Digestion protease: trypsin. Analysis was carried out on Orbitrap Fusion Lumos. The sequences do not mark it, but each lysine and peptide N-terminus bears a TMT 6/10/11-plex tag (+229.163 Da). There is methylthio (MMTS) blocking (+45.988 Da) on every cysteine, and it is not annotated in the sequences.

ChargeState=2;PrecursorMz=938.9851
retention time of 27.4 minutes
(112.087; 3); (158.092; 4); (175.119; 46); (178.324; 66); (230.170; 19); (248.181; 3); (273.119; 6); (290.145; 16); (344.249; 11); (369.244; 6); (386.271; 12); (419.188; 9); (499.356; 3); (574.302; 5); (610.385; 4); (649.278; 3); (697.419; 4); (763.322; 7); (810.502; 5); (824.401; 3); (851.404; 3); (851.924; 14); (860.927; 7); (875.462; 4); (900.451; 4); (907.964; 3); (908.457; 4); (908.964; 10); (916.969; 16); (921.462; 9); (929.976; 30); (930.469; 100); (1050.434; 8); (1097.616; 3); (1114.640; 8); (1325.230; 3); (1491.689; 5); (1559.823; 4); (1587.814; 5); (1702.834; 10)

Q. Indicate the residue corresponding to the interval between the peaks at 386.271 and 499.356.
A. The gap amounts to 113.085; the matching residue is leucine or isoleucine (L/I) at residue mass 113.084.

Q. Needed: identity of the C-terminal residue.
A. Arginine (R)

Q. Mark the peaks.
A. {"175.119": "y1 +R", "290.145": "y2 +N[Deamidated]", "419.188": "y3 +E", "649.278": "y5 +TE", "763.322": "y6 +N", "1050.434": "y9 +GTE", "1491.689": "y13", "386.271": "b1 +R", "499.356": "b2 +L", "1114.640": "b8", "1587.814": "b12", "1702.834": "b13 +N[Deamidated]", "851.924": "b13^2", "158.092": "y1-17", "273.119": "y2-17", "610.385": "b3-17", "697.419": "b4-17", "810.502": "b5-17", "1097.616": "b8-17", "1559.823": "a12", "929.976": "precursor-18^2", "930.469": "precursor-17^2", "112.087": "immonium R-17", "230.170": "cleaved tag"}

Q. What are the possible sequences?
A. RLQSIGTENTEEN[Deamidated]R
Confidence in the match: 99%
Next best: none close

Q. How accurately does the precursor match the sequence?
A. Referenced to the computed m/z of 938.9817, the error is +3.6 ppm.

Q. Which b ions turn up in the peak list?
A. b1, b2, b8, b12 and b13.